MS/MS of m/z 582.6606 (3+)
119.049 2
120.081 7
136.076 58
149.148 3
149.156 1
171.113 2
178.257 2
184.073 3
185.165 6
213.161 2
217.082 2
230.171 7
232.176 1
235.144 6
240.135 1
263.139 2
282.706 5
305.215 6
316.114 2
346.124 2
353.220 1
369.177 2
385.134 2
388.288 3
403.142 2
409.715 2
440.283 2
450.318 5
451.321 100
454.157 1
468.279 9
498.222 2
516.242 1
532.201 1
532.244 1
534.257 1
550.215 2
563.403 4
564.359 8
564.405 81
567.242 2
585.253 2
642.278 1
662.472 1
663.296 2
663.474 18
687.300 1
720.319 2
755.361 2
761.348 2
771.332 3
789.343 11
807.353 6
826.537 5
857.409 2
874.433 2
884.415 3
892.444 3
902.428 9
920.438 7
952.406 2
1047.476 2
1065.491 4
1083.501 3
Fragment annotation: 451.321 -> y1 +K[+304.2071]; 564.405 -> y2 +L; 282.706 -> y2 2+; 663.474 -> y3 +V; 826.537 -> y4 +Y; 171.113 -> b2 +LG; 534.257 -> b5 +FSE; 663.296 -> b6 +E; 720.319 -> b7 +G; 807.353 -> b8 +S; 920.438 -> b9 +L; 1083.501 -> b10 +Y; 516.242 -> b5-H2O; 789.343 -> b8-H2O; 902.428 -> b9-H2O; 1065.491 -> b10-H2O; 892.444 -> a9; 185.165 -> int. VL-CO; 213.161 -> int. VL; 217.082 -> int. SE; 235.144 -> int. YV-CO; 263.139 -> int. YV; 316.114 -> int. EEG; 346.124 -> int. SEE; 120.081 -> immonium F; 136.076 -> immonium Y; 305.215 -> intact tag
Putative peptide: LGFSEEGSLYVLK[+304.2071], confident, 99%
Mods: a TMTpro tag on K13; Precursor error: +1.6 ppm; Matched intensity: 79%; Bond coverage: 9 of 12; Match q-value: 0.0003; Observed mass: 1744.960 Da; Residues the ladder does not order: L1-G2, F3-E5

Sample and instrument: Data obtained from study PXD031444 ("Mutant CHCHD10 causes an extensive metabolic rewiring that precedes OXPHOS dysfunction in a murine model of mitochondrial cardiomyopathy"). The analysed material came from Mus musculus. Experimental condition: material: heart. Proteolysis was carried out with trypsin. The instrument was Orbitrap Fusion Lumos, and the fragmentation method was HCD.